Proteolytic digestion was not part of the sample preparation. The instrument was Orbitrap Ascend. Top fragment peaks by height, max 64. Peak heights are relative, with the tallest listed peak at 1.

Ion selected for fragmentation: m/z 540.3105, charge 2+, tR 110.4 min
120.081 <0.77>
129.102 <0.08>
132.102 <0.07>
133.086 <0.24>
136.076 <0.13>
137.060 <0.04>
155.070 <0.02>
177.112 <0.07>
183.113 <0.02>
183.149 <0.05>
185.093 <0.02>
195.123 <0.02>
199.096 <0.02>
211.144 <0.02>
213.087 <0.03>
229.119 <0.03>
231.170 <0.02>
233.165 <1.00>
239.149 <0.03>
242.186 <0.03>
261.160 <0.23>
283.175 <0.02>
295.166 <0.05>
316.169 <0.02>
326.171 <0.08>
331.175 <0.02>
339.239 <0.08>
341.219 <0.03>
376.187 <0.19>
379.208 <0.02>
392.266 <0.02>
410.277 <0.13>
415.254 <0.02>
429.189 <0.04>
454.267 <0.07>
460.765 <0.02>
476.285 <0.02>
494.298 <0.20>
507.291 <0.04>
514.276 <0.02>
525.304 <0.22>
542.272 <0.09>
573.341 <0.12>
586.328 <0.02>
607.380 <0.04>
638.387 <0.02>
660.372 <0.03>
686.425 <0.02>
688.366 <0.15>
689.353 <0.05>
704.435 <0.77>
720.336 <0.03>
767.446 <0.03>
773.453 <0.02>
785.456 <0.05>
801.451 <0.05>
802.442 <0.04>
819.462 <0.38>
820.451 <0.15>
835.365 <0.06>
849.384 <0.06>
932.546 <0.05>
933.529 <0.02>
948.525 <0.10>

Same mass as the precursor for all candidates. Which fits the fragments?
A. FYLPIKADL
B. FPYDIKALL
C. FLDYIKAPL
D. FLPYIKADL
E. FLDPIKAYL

Choice E (FLDPIKAYL).

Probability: 99%
Peak identities:
- 132.102: y1
- 295.166: y2
- 494.298: y4
- 607.380: y5
- 704.435: y6
- 819.462: y7
- 932.546: y8
- 261.160: b2
- 376.187: b3
- 586.328: b5
- 785.456: b7
- 948.525: b8
- 476.285: y4-18
- 801.451: y7-18
- 802.442: y7-17
- 767.446: b7-18
- 233.165: a2
- 183.149: int. PI-28
- 185.093: int. DP-28
- 211.144: int. PI
- 213.087: int. DP
- 229.119: int. LD
- 242.186: int. IK
- 326.171: int. LDP
- 339.239: int. PIK
- 410.277: int. PIKA
- 454.267: int. DPIK
- 573.341: int. PIKAY
- 120.081: Imm-F
- 136.076: Imm-Y